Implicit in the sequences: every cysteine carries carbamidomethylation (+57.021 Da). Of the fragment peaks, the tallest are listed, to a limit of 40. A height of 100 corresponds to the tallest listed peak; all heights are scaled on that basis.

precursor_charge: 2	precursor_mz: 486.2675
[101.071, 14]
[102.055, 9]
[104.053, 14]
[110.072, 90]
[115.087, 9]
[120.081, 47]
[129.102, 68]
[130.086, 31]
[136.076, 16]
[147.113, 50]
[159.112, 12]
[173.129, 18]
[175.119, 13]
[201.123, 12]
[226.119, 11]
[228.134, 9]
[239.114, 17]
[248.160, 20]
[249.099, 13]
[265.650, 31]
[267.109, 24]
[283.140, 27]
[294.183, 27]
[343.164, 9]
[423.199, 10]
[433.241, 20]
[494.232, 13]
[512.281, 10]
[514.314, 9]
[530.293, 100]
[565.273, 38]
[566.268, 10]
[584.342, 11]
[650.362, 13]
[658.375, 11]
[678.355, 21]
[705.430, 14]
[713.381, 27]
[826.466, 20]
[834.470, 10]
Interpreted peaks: y1 +K (147.113), y2 +F (294.183), y7 (705.430), y8 +E (834.470), b2 +HE (267.109), b4 +GV (423.199), b5 +A (494.232), b6 +A (565.273), b6 2+ (283.140), b7 +L (678.355), y1-H2O (129.102), y1-NH3 (130.086), b2-H2O (249.099), a2 (239.114), a7 (650.362), int GVA (228.134), imm E (102.055), imm H (110.072), imm F (120.081)
Call: HEGVAALFK
Est. probability: 99%
Modified residues: none
Share of listed intensity explained: 57%
Bonds covered: 7 of 8
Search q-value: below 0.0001
From protein: ADP/ATP translocase (DPMN_012459, A0A9D4N724)
Position in protein: 262-270
Precursor neutral mass: 970.520 Da
Order not fixed by the main ion series: G3-V4

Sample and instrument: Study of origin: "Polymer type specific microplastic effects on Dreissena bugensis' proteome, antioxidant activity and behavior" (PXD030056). Sample from Dreissena rostriformis bugensis. Sample conditions: material: digestive gland. Protein digestion was performed with trypsin. Data acquired on Q Exactive HF-X.